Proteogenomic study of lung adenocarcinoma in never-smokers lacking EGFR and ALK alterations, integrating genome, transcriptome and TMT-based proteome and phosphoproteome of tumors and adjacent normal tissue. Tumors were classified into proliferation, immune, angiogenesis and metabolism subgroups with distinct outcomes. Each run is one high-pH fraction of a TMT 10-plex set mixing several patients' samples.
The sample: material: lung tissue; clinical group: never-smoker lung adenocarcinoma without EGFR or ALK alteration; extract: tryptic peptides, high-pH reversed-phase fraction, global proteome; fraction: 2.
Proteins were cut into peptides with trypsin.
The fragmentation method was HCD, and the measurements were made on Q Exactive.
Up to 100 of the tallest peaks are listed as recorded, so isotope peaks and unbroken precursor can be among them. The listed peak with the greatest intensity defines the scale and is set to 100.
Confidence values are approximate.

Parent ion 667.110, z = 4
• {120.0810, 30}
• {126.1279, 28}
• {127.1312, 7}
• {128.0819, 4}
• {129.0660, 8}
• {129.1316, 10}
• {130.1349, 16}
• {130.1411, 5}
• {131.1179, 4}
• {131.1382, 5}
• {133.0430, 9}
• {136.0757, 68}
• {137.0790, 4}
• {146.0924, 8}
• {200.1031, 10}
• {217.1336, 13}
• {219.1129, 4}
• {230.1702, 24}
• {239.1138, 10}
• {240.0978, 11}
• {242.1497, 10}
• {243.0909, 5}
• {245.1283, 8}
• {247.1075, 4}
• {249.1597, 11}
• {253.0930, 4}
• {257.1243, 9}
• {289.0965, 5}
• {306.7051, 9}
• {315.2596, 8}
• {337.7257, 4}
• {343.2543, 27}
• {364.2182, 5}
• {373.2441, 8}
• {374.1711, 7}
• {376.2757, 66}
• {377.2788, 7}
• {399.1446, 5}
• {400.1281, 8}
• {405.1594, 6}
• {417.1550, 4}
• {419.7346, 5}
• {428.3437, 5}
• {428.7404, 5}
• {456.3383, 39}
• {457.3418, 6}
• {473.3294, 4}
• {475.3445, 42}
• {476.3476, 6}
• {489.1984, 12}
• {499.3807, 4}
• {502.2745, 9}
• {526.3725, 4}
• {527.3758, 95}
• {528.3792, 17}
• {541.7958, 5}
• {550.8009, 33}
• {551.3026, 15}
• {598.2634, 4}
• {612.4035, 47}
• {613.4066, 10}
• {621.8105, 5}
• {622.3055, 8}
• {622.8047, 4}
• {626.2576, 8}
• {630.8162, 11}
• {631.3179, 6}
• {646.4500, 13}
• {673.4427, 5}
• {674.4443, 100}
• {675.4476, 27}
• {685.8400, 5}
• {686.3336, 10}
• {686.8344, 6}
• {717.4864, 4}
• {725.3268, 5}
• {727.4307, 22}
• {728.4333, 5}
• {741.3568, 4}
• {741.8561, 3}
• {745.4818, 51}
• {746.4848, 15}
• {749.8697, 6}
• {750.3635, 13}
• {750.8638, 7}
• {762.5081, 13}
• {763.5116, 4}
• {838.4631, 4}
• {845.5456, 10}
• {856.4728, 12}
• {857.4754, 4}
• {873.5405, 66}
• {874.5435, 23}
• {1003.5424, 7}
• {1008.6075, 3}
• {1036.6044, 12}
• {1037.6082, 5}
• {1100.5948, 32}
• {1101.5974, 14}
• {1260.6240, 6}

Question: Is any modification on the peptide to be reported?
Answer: Yes. On the peptide: a TMT 6/10/11-plex tag on the N-terminus, carbamidomethylation on C11 and a TMT 6/10/11-plex tag on K18.

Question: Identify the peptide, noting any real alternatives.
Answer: (+229.16)-LIAFAQYLQQC(+57.02)PFEDHVK(+229.16) 0.99

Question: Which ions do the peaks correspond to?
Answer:
120.0810: immonium F
126.1279: tag reporter
127.1312: tag reporter
129.1316: tag reporter
130.1349: tag reporter
130.1411: tag reporter
131.1382: tag reporter
133.0430: immonium C(cam)
136.0757: immonium Y
137.0790: immonium Y iso1
200.1031: AQ internal
217.1336: PF-CO internal
219.1129: AF internal
230.1702: cleaved tag
242.1497: LQ internal
245.1283: PF internal
253.0930: DH internal
257.1243: QQ internal
289.0965: QC(+57.02) internal
306.7051: y3++
315.2596: a1+
343.2543: b1+
364.2182: y4++
374.1711: PFE internal
376.2757: y1+
377.2788: y1+ iso1
405.1594: C(+57.02)PF internal
417.1550: QQC(+57.02) internal
419.7346: y5-H2O++
428.3437: a2+
428.7404: y5++
456.3383: b2+
457.3418: b2+ iso1
475.3445: y2+
476.3476: y2+ iso1
489.1984: PFED internal
499.3807: a3+
502.2745: y6++
527.3758: b3+
528.3792: b3+ iso1
541.7958: y7-H2O++
550.8009: y7++
551.3026: y7++ iso1
612.4035: y3+
613.4066: y3+ iso1
621.8105: y8-H2O++
622.3055: y8-NH3++
622.8047: y8-NH3++ iso1
626.2576: PFEDH internal
630.8162: y8++
631.3179: y8++ iso1
646.4500: a4+
674.4443: b4+
675.4476: b4+ iso1
685.8400: y9-H2O++
686.3336: y9-NH3++
686.8344: y9-NH3++ iso1
717.4864: a5+
725.3268: PFEDHV internal
727.4307: y4+
728.4333: y4+ iso1
745.4818: b5+
746.4848: b5+ iso1
749.8697: y10-H2O++
750.3635: y10-NH3++
750.8638: y10-NH3++ iso1
838.4631: y5-H2O+
845.5456: a6+
856.4728: y5+
857.4754: y5+ iso1
873.5405: b6+
874.5435: b6+ iso1
1003.5424: y6+
1008.6075: a7+
1036.6044: b7+
1037.6082: b7+ iso1
1100.5948: y7+
1101.5974: y7+ iso1
1260.6240: y8+

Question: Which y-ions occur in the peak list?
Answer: y1, y2, y3, y4, y5, y6, y7 and y8.

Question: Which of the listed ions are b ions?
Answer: b1, b2, b3, b4, b5, b6 and b7.